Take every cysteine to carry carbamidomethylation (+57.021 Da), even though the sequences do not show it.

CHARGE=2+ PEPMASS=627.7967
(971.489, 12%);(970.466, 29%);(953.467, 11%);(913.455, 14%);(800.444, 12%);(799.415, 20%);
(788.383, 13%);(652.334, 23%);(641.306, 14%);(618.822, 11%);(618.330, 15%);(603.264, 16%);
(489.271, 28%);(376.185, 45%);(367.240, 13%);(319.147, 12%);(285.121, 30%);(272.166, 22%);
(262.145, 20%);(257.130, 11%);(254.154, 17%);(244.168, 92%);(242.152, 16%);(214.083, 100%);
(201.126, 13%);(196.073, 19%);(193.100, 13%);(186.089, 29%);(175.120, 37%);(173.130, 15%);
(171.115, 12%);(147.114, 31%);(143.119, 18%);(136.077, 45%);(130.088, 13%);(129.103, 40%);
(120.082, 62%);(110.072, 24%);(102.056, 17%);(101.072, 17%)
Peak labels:
b_2: 214.083
Imm-F: 120.082
Imm-Y: 136.077
y_3: 376.185
y_1-H2O: 129.103
y_1: 147.114
b_3: 285.121
a_2: 186.089
y_8: 970.466
y_4: 489.271
y_5: 652.334
y_6: 799.415
y_2: 262.145
b_2-H2O: 196.073
b_6: 603.264
y_7: 913.455
y_1-NH3: 130.088
a_3: 257.130
Top hit: (+27.99)-NAAGNFYINDK, fairly high, 85%
Modifications: formylation on the N-terminus
Molecular formula: C55H79N15O19
Precursor error: +8.9 ppm
Intensity explained: 58%
Bonds covered: 9 of 10
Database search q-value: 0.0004
Source protein: Delta-1-pyrroline-5-carboxylate dehydrogenase, mitochondrial (ALDH4A1, P30038)
Protein positions: 499-509
Species: Homo sapiens
Residues the ladder does not order: N1-A2

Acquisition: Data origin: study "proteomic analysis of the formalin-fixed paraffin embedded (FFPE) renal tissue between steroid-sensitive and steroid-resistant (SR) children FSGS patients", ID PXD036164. Derived from Homo sapiens. Conditions of this sample: material: kidney biopsy, formalin-fixed paraffin-embedded; clinical group: focal segmental glomerulosclerosis (children). The protease used was trypsin. Fragment spectra were generated by HCD and measured on Q Exactive HF.